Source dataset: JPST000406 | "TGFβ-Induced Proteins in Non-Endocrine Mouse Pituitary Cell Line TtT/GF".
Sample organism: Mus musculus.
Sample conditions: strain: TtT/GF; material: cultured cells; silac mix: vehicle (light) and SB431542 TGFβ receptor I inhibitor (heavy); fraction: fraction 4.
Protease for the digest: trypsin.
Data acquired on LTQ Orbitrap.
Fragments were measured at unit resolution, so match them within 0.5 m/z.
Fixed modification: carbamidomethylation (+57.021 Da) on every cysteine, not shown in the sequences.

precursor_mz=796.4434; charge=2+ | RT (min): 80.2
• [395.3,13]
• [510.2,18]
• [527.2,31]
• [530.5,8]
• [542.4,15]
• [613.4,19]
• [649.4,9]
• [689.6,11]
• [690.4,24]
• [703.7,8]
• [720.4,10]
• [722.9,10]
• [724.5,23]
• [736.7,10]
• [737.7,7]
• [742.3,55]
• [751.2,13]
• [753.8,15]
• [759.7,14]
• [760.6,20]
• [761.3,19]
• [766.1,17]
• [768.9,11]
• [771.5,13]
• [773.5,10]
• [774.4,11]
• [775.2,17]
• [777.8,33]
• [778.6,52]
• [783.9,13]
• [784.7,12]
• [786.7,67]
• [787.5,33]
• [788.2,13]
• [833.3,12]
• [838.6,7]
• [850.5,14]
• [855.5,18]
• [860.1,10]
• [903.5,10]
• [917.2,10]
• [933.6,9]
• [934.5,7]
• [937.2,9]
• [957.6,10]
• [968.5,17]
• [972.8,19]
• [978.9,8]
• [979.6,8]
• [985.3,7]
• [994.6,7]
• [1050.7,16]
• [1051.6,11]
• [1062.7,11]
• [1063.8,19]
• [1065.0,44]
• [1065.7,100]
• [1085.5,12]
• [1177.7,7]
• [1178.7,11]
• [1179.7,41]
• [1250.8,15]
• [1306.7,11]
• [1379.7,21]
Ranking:
1) IVEANPLLEAFGNAK[Label:13C(6)] (99%)
Mass error: +0.6 ppm; Explained intensity: 39%; Cleavages seen: 9 of 14; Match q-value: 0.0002; Taxon: Mus musculus; Precursor neutral mass: 1590.872 Da; Order not shown by the fragments: I1-V2, F11-K15
Interpreted peaks: 395.3 is y4 or b4-H2O, 510.2 is b5-NH3, 527.2 is b5, 542.4 is y5, 613.4 is y6, 690.4 is y13 2+, 720.4 is b7-NH3, 742.3 is y7, 838.6 is y8-NH3, 850.5 is b8, 855.5 is y8, 968.5 is y9, 979.6 is b9, 1050.7 is b10, 1051.6 is b10 isotope, 1065.7 is y10, 1179.7 is y11, 1250.8 is y12, 1379.7 is y13